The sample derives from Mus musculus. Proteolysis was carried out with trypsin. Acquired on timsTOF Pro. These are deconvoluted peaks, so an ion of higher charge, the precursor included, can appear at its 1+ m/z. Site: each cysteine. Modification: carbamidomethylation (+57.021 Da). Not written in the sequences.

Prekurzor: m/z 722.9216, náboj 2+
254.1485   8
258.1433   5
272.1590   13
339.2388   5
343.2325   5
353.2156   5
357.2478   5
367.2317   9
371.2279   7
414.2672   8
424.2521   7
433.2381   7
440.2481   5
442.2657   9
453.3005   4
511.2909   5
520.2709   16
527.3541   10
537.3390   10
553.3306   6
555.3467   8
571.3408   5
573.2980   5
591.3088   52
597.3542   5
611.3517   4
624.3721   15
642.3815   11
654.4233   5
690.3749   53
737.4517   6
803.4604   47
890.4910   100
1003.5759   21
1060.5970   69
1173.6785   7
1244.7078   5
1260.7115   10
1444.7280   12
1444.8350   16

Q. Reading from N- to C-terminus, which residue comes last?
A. Lysine, i.e. K.

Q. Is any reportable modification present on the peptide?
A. None.

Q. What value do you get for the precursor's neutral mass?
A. In daltons, 1443.829, from (m/z − 1.00728) × 2.

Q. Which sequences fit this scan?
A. LASLGLSLVASGGTAK, probability 99%

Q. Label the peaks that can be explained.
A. y10 at 890.4910, y12 at 1060.5970, y8 at 690.3749, y7 at 591.3088, y9 at 803.4604, y11 at 1003.5759, precursor at 1444.8350, y6 at 520.2709, b7-H2O at 624.3721, b3 at 272.1590, b7 at 642.3815, y14 at 1260.7115, b6-H2O at 537.3390, a6 at 527.3541, b4-H2O at 367.2317, b5 at 442.2657, b3-H2O at 254.1485, b6 at 555.3467, a5 at 414.2672, internal-SLGL at 371.2279, y5 at 433.2381, b5-H2O at 424.2521, y13 at 1173.6785, b8-H2O at 737.4517, internal-SLG at 258.1433, y7-H2O at 573.2980

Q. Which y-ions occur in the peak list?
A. y5, y6, y7, y8, y9, y10, y11, y12, y13 and y14.

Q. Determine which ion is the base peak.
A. The peak at m/z 890.4910 belongs to y10, i.e. the last 10 residues (SLVASGGTAK), charge 1+.

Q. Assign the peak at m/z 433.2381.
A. At m/z 433.2381: y5, corresponding to the last 5 residues (GGTAK), charge 1+.

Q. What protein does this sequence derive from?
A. Bifunctional purine biosynthesis protein ATIC (Atic, Q9CWJ9), residues 24 to 39.